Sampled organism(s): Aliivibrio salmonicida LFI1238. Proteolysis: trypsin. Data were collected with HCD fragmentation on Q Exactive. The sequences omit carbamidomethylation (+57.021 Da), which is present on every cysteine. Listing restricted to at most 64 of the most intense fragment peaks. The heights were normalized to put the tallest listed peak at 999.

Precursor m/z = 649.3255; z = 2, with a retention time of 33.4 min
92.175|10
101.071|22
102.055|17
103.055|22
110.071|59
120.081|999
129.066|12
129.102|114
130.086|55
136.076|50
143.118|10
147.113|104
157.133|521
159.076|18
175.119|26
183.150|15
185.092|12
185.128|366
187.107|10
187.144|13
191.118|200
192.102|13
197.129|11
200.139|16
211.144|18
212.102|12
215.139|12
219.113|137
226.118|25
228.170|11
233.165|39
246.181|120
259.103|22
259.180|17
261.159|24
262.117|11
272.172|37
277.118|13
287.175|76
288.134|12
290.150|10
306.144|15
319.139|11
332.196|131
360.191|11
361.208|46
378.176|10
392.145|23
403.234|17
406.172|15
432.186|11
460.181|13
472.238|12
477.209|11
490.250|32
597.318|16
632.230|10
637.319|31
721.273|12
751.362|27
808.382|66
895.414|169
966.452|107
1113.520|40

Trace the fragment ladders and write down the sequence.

From precursor m/z 649.3255 and charge 2+, the neutral mass comes to 1296.636 Da.

Reading from the C-terminal end, the y series starts at water plus a proton (19.018):
y1 147.113: +128.095 = K
y2 246.181: +99.068 = V
y3 361.208: +115.027 = D
y4 490.250: +129.042 = E
y5 637.319: +147.069 = F
y6 751.362: +114.043 = N
y7 808.382: +57.020 = G
y8 895.414: +87.032 = S
y9 966.452: +71.038 = A
y10 1113.520: +147.068 = F
Delta (MH+ - last y): 184.12 = a gap consistent with A + L/I

b series, N-terminal end first, starting from the mass of a proton (1.007):
b2 185.128: +184.121 = a gap consistent with A + L/I
b3 332.196: +147.068 = F
b4 403.234: +71.038 = A

Result: <gap 184.121>FASGNFEDVK, incomplete where a mass is shown.

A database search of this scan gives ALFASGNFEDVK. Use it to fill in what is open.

184.121 Da is AL, whose residues add up to 184.121.
The whole peptide comes to 1296.635 Da, against 1296.636 measured.

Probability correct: 99%
Peak identities: y1+ +K (147.113) | y2+ +V (246.181) | y3+ +D (361.208) | y4+ +E (490.250) | y5+ +F (637.319) | y6+ +N (751.362) | y7+ +G (808.382) | y8+ +S (895.414) | y9+ +A (966.452) | y10+ +F (1113.520) | b2+ +AL (185.128) | b3+ +F (332.196) | b4+ +A (403.234) | y1-H2O+ (129.102) | y1-NH3+ (130.086) | y2-H2O+ (228.170) | y4-H2O+ (472.238) | a2+ (157.133) | internal-AS (159.076) | internal-FA-CO (191.118) | internal-FA (219.113) | internal-LF-CO (233.165) | internal-SGN (259.103) | internal-LF (261.159) | internal-NF (262.117) | internal-FE (277.118) | internal-FAS-H2O (288.134) | internal-FAS (306.144) | internal-GNF (319.139) | internal-FED (392.145) | internal-SGNF (406.172) | imm(E) (102.055) | imm(F) (120.081)